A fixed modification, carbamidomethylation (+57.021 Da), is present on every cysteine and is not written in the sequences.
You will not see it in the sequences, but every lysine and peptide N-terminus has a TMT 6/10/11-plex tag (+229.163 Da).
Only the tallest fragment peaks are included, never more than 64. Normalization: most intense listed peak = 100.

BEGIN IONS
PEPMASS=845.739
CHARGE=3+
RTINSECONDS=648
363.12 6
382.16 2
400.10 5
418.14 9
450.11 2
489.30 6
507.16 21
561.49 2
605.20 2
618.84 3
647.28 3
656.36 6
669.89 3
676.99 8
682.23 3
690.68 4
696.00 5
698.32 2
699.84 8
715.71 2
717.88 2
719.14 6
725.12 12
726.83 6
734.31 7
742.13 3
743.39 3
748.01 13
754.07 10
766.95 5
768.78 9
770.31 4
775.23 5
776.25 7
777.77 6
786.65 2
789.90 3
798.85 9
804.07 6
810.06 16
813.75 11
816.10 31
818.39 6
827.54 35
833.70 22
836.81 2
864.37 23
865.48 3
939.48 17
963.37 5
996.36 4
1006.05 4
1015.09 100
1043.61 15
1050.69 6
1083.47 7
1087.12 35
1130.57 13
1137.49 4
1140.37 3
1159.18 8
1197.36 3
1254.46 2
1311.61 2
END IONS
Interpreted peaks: 1015.09 is b20++ | 827.54 is b19-H2O++ | 1087.12 is b22++ | 864.37 is y7 | 507.16 is y6 | 939.48 is b9 | 1043.61 is b21++ | 1130.57 is b23++ | 798.85 is y17++ | 699.84 is b16++ | 1159.18 is b24++ | 1083.47 is b11 | 776.25 is b8 | 656.36 is b15++ | 1050.69 is y9 | 363.12 is y4 | 726.83 is y15++ | 963.37 is y8 | 996.36 is b10 | 1137.49 is y10 | 770.31 is y16++ | 1140.37 is b12 | 669.89 is y13++ | 865.48 is y7 M+1 | 1197.36 is b13 | 743.39 is b17++ | 605.20 is b5 | 698.32 is y14++ | 1254.46 is b14 | 450.11 is y5 | 1311.61 is b15
Putative IDs:
- GGSSSGGGYGSGGGGSSSVKGSSGEA | 0.99
Cleavages seen: 18 of 25 | Taxon: Homo sapiens | Precursor neutral mass: 2534.195 Da | Peptide ends: one end was not made by the enzyme | Order taken from the database: G1-S5, E25-A26

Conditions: The sample comes from Homo sapiens. Experimental condition: material: cells (streptavidin-enriched proximity-labeled proteins); genotype: doxycycline-inducible AT1R-APEX overexpression; extract: biotin-streptavidin enrichment; method: TMT multiplexed labeling, Orbitrap. Digestion of the proteins employed trypsin. Fragmentation | CID. Expect fragment mass errors of up to 0.5 m/z.